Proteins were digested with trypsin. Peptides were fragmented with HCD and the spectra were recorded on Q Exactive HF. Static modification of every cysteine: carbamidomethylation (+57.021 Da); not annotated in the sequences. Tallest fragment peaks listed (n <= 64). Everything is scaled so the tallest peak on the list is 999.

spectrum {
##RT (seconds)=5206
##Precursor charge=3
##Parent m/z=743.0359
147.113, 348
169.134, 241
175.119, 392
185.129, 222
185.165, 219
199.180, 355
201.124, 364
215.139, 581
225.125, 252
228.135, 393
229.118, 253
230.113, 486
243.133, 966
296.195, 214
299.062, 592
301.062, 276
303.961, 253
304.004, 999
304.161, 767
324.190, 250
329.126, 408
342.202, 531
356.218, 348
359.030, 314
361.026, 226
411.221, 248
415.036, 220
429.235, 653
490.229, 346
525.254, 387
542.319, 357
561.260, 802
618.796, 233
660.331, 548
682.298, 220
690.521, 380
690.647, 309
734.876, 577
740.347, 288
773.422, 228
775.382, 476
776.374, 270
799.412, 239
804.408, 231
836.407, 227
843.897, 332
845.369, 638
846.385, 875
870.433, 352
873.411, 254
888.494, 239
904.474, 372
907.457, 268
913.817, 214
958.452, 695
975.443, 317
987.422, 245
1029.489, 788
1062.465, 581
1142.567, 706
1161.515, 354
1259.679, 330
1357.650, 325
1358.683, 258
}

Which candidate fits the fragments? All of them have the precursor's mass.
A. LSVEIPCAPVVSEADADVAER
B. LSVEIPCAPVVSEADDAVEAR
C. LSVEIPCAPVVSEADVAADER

Best fit: C

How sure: very high, 99%
Fragment assignments:
* 175.119 = y1
* 201.124 = b2
* 296.195 = PVV internal
* 304.161 = y2
* 329.126 = PCA internal
* 411.221 = b4-H2O
* 429.235 = b4
* 490.229 = y4
* 542.319 = b5
* 561.260 = y5
* 660.331 = y6
* 799.412 = b7
* 846.385 = y8
* 870.433 = b8
* 975.443 = y9
* 1062.465 = y10
* 1161.515 = y11
* 1357.650 = y13
Probable second peptide in the scan: ELVLALYDYQEK, 2+, precursor 742.39. Ions: y1 147.113, b2 243.133, b3 342.202, y6 845.369, y7 958.452, y8 1029.489, y9 1142.567